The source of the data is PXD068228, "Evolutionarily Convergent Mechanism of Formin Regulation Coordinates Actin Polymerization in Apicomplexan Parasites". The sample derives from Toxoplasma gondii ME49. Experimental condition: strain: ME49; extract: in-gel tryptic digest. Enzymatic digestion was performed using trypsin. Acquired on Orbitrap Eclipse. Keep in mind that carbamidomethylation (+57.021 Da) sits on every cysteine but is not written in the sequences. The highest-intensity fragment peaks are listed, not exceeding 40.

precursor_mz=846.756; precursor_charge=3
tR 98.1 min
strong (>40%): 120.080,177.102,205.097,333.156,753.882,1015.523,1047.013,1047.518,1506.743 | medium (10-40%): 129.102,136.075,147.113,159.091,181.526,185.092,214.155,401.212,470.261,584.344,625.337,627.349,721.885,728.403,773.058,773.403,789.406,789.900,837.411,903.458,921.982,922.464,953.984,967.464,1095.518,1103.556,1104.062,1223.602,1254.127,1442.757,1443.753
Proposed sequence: GFQIWTDLAPSVKEEPDLM[Oxidation]FAK (99%)
Mods: oxidation on M19
Theoretical neutral mass: 2537.2512 Da
Cleavages seen: 12 of 21
Precursor neutral mass: 2537.246 Da
Stretches of unproven order: G1-F2, D7-L8, P10-V12, P16-D17, L18-A21
Ions assigned:
120.080 imm(F)
129.102 y1-H2O+
147.113 y1+
159.091 imm(W)
177.102 a2+
185.092 int. PS
205.097 b2+
333.156 b3+
625.337 y5+
721.885 y13-CH4SO++
753.882 y13++
789.406 y14++
837.411 y7+
903.458 y16++
921.982 y17-CH4SO++
953.984 y17++
1047.013 y18++
1047.518 y18++ M+1
1095.518 y9+
1103.556 y19++
1104.062 y19++ M+1
1223.602 y10+
1442.757 y13-CH4SO+
1443.753 b13+
1506.743 y13+